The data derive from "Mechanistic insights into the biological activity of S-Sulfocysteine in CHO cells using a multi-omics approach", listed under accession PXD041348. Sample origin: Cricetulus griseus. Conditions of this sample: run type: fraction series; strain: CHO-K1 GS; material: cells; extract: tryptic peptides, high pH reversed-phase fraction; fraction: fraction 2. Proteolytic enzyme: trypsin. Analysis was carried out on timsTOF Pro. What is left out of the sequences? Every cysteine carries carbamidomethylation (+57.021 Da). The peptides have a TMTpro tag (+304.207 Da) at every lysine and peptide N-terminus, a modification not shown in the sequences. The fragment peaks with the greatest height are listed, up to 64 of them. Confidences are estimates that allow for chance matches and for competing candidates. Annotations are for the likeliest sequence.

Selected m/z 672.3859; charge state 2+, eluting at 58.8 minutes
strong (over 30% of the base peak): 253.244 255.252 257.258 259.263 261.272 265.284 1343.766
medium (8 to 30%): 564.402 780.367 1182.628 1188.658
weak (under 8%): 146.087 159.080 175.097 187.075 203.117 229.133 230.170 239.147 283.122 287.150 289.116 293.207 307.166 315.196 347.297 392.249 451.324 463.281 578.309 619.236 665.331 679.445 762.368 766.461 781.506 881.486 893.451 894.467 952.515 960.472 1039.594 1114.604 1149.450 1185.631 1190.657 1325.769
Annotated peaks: 392.249: b1; 463.281: b2; 564.402: y2; 578.309: b3; 766.461: y4; 780.367: b5; 881.486: y5; 893.451: b6; 952.515: y6; 1343.766: prec
Assignment: SADSDIK
Estimated probability: 90%
Theoretical neutral mass: 1342.7589 Da
Mass error: -1.3 ppm
Share of listed intensity explained: 15%
Bonds covered: 5 of 6
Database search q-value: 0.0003
Stretches of unproven order: S4-D5